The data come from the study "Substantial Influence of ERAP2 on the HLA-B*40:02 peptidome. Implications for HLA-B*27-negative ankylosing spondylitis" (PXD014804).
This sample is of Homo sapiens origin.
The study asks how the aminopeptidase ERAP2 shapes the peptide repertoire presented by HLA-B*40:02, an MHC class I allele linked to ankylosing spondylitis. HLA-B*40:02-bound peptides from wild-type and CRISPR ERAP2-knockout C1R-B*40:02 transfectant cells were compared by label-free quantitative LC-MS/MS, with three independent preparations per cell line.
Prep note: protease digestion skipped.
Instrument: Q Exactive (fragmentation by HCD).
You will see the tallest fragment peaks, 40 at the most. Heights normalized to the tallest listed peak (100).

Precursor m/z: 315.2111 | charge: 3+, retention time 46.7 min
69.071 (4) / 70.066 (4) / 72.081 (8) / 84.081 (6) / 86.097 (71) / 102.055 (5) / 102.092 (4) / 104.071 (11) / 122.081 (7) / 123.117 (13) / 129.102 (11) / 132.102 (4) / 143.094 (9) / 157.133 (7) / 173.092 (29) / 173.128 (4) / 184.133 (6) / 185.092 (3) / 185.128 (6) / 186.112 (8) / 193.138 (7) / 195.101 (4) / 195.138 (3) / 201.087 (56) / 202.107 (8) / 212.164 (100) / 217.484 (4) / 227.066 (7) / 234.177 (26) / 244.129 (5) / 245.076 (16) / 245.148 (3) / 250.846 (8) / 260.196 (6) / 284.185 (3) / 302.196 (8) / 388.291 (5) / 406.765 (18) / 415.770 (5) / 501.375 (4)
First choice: LLDTLKKL
Match confidence: 85%
Alternatives: IETVIKKL (5%)
Precursor error: +0.1 ppm | Matched intensity: 23% | Backbone bonds with an ion: 5 of 7 | Stretches of unproven order: L2-T4
Peak annotations under the best match:
ion	m/z
immonium K-NH3	84.081
immonium L/I	86.097
y1	132.102
y2	260.196
y3	388.291
b7++	406.765
y7++	415.770
y4	501.375